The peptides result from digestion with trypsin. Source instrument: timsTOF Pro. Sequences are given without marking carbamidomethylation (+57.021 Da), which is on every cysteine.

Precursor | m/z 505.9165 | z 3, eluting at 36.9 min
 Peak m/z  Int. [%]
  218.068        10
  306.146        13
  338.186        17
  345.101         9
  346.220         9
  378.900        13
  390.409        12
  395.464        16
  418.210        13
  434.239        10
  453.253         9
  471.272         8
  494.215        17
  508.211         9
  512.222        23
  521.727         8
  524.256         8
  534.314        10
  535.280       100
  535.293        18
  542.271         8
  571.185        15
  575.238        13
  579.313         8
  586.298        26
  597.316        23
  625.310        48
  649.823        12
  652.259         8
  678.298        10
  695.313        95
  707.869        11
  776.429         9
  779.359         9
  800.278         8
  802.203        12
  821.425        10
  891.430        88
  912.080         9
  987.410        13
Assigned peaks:
m/z 535.280: y5+
m/z 695.313: y6+
m/z 891.430: y8+
m/z 512.222: b4+
m/z 625.310: b5+
m/z 821.425: b7+
m/z 494.215: b4-H2O+
m/z 524.256: int. WSHL
Possible identities:
  TWSHLPVCTSATR	0.90
Mods: only the fixed ones
Elemental formula: C65H102N20O20S
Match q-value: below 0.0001
From protein: Hemopexin (hpxb, A0A8D0ARE1)
Observed mass: 1514.728 Da
Stretches of unproven order: T1-H4, P6-V7, T9-R13